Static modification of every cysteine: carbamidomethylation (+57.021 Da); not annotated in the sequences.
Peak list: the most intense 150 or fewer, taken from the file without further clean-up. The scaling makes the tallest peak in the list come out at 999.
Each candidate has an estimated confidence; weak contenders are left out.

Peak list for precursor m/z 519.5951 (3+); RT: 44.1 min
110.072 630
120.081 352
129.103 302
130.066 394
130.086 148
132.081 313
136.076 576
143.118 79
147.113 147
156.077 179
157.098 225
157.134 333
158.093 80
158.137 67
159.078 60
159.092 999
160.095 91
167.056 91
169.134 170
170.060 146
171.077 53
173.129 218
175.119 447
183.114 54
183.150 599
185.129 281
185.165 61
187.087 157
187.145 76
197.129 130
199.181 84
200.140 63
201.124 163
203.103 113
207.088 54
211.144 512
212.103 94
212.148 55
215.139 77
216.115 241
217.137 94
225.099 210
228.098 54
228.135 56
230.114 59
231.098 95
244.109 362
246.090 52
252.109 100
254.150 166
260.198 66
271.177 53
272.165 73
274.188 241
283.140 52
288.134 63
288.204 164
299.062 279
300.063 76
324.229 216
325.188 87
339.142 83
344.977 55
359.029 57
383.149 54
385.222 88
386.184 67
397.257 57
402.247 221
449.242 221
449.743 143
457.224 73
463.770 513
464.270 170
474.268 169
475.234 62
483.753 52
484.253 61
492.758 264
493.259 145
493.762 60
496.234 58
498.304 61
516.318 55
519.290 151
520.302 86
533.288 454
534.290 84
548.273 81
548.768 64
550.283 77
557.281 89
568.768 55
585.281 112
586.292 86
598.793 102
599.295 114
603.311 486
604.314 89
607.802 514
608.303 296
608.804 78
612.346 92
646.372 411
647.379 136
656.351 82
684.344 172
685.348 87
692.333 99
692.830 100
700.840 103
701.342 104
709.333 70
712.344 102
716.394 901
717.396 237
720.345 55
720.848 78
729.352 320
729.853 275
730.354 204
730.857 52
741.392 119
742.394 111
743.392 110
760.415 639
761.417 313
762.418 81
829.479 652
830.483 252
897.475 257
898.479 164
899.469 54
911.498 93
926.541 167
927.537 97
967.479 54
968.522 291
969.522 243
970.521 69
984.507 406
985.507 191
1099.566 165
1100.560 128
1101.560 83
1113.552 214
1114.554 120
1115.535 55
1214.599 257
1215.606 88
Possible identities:
1) VGWTESHNLMNLR | 99%
Modified residues: none
Error: +4.4 ppm
Backbone bonds with an ion: 12 of 12
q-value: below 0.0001
Stretches of unproven order: none
Annotated peaks:
- 110.072: imm(H)
- 129.103: a2
- 157.098: b2
- 158.093: y1-NH3
- 159.092: imm(W)
- 160.095: imm(W) M+1
- 175.119: y1
- 271.177: y2-NH3
- 288.204: y2
- 339.142: internal-SHN
- 385.222: y3-NH3
- 402.247: y3
- 449.242: y7++
- 449.743: y7++ M+1
- 483.753: y8-H2O++
- 484.253: y8-H2O++ M+1
- 492.758: y8++
- 493.259: y8++ M+1
- 493.762: y8++ M+2
- 496.234: internal-HNLM
- 533.288: y4
- 534.290: y4 M+1
- 548.273: y9-H2O++
- 557.281: y9++
- 598.793: y10-H2O++
- 599.295: y10-NH3++
- 607.802: y10++
- 608.303: y10++ M+1
- 608.804: y10++ M+2
- 646.372: y5
- 647.379: y5 M+1
- 692.333: y11-NH3++
- 692.830: y11-NH3++ M+1
- 700.840: y11++
- 701.342: y11++ M+1
- 720.345: y12-H2O++
- 720.848: y12-H2O++ M+1
- 729.352: y12++
- 729.853: y12++ M+1
- 730.354: y12++ M+2
- 730.857: y12++ M+3
- 760.415: y6
- 761.417: y6 M+1
- 762.418: y6 M+2
- 897.475: y7
- 898.479: y7 M+1
- 967.479: y8-NH3
- 984.507: y8
- 985.507: y8 M+1
- 1113.552: y9
- 1114.554: y9 M+1
- 1214.599: y10
- 1215.606: y10 M+1

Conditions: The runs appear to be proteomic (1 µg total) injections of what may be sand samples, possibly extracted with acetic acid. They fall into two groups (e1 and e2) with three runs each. Proteins were digested with trypsin. Fragmentation = HCD.